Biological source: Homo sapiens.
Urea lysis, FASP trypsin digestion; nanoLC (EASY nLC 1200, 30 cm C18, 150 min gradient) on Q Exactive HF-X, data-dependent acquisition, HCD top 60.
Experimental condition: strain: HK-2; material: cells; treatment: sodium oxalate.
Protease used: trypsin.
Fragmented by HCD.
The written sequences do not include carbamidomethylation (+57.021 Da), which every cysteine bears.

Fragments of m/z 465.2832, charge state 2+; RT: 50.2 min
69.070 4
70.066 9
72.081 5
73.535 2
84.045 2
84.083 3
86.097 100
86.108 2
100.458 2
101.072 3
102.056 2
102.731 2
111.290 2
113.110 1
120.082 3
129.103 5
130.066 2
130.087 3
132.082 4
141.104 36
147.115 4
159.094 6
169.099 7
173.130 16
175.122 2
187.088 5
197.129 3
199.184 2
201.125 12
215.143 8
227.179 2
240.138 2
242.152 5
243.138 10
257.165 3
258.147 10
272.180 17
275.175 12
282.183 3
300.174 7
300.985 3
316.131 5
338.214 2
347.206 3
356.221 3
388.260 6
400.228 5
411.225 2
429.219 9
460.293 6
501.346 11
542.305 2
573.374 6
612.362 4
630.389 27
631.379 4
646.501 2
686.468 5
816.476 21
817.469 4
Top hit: LEWLLQK, very high, 99%
Modifications: none | Chemical formula: C45H72N10O11 | Calculated monoisotopic mass: 928.5382 Da | Mass error: +14.7 ppm | Neutral mass: 928.552 Da | Cleavage: one end was not made by the enzyme | Order not shown by the fragments: none
Interpreted peaks:
ion	m/z
y1	147.12
y2	275.18
y3	388.26
y4	501.35
y6	816.48
b2	243.14
b3	429.22
b4	542.31
y1-18	129.10
y1-17	130.09
y2-18	257.17
y2-17	258.15
y6-17^2+	400.23
a2	215.14
int. LL-28	199.18
int. LL	227.18
int. LQ	242.15
int. WL-28	272.18
int. WL	300.17
int. EW	316.13
immonium E-18	84.05
immonium K-17	84.08
immonium L/I	86.10
immonium Q	101.07
immonium E	102.06
immonium W	159.09